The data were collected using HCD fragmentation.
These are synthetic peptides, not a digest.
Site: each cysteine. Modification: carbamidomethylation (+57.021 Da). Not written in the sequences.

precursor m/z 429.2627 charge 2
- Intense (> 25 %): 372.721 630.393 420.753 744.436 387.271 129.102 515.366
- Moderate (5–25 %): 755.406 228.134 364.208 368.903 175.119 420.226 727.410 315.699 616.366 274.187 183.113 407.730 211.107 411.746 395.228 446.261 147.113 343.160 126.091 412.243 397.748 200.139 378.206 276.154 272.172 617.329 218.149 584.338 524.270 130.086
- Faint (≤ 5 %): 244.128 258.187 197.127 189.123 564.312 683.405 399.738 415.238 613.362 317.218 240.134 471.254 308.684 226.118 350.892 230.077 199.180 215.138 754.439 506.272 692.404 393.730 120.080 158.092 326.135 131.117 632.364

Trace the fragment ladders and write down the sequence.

The precursor m/z of 429.2627 at charge 2+ translates to a neutral mass of 856.511 Da.

y series, C-terminal end first, starting from the mass of water plus a proton (19.018):
y1 175.119: +156.101 = R
y2 274.187: +99.068 = V
y3 387.271: +113.084 = L/I
y4 515.366: +128.095 = K
y5 630.393: +115.027 = D
y6 744.436: +114.043 = N
Subtracting the last y ion from MH+: 113.08 = L/I

b ions in order from the N-terminus, measured from a proton (1.007):
b2 228.134: +227.127 = a gap consistent with A + R, or L/I + N, or Q + V
b3 343.160: +115.026 = D
b4 471.254: +128.094 = K
b5 584.338: +113.084 = L/I
b6 683.405: +99.067 = V
Whole peptide (MH+, less water) minus the last b ion: 156.10 = R

Result: LNDKLVR, 856.513 Da (calculated). The masses do not tell L from I, so that choice is not read from the ladders.

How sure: 0.99
Marked peaks: 158.092 = y1-NH3, 175.119 = y1, 200.139 = a2, 211.107 = b2-NH3, 228.134 = b2, 230.077 = internal-ND, 244.128 = internal-DK, 258.187 = y4 2+, 274.187 = y2, 315.699 = y5 2+, 326.135 = b3-NH3, 343.160 = b3, 364.208 = y6-NH3 2+, 372.721 = y6 2+, 387.271 = y3, 420.753 = precursor-NH3 2+, 471.254 = b4, 515.366 = y4, 584.338 = b5, 613.362 = y5-NH3, 630.393 = y5, 683.405 = b6, 727.410 = y6-NH3, 744.436 = y6